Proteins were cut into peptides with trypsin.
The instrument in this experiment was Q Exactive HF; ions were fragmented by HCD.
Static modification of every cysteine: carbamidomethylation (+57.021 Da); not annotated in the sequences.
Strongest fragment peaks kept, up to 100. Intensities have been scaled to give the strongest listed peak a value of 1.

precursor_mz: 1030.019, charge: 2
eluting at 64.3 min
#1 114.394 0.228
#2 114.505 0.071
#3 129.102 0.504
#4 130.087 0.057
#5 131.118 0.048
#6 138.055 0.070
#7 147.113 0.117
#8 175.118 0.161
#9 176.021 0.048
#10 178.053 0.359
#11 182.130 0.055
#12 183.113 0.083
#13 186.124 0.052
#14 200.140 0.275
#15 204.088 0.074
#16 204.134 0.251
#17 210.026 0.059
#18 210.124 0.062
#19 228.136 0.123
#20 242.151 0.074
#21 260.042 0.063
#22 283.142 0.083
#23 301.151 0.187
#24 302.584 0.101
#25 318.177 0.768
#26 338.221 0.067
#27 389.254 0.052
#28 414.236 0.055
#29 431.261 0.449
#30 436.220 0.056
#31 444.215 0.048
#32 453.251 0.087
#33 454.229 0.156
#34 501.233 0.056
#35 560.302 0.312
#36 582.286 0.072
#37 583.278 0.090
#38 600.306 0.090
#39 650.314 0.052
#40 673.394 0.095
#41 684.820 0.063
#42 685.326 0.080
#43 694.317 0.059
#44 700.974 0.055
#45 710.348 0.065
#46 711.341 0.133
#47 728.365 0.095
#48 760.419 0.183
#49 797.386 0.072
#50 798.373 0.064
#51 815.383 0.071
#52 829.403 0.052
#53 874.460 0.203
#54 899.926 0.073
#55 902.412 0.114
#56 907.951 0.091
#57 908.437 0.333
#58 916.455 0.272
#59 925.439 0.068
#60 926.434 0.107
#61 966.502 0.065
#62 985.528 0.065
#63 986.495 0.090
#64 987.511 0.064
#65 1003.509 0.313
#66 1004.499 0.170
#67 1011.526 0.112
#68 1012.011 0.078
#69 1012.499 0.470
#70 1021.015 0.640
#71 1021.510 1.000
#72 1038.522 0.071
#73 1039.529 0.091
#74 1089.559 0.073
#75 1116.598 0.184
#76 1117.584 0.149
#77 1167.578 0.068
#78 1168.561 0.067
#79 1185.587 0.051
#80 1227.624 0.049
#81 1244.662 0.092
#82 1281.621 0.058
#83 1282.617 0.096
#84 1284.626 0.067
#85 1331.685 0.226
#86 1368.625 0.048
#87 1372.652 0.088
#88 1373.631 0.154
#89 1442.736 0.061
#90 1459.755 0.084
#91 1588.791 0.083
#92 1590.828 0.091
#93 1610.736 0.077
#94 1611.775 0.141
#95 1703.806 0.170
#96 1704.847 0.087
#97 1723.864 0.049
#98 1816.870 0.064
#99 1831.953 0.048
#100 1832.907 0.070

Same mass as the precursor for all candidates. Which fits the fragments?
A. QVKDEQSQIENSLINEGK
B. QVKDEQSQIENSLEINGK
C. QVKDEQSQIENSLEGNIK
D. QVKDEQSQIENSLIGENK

QVKDEQSQIENSLEINGK, labeled B. b and y ion matches: 20 for A, 22 for B, 20 for C and 19 for D.

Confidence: 0.99
Assigned peaks: 147.113: y1, 204.134: y2, 318.177: y3, 431.261: y4, 560.302: y5, 673.394: y6, 760.419: y7, 874.460: y8, 1003.509: y9, 1116.598: y10, 1244.662: y11, 1331.685: y12, 1459.755: y13, 1588.791: y14, 1703.806: y15, 916.455: y16++, 228.136: b2, 600.306: b5, 728.365: b6, 815.383: b7, 1185.587: b10, 650.314: b11++, 129.102: y1-H2O, 130.087: y1-NH3, 186.124: y2-H2O, 301.151: y3-NH3, 414.236: y4-NH3, 986.495: y9-NH3, 1227.624: y11-NH3, 1442.736: y13-NH3, 907.951: y16-NH3++, 210.124: b2-H2O, 338.221: b3-H2O, 453.251: b4-H2O, 454.229: b4-NH3, 582.286: b5-H2O, 583.278: b5-NH3, 710.348: b6-H2O, 711.341: b6-NH3, 797.386: b7-H2O, 798.373: b7-NH3, 925.439: b8-H2O, 926.434: b8-NH3, 1038.522: b9-H2O, 1167.578: b10-H2O, 1168.561: b10-NH3, 1281.621: b11-H2O, 1368.625: b12-H2O, 684.820: b12-H2O++, 685.326: b12-NH3++, 1610.736: b14-H2O, 1611.775: b14-NH3, 1723.864: b15-H2O, 200.140: a2, 1021.015: parent-H2O++, 1021.510: parent-NH3++, 242.151: internal QI, 501.233: internal KDEQ, 1039.529: b9-H2O 13C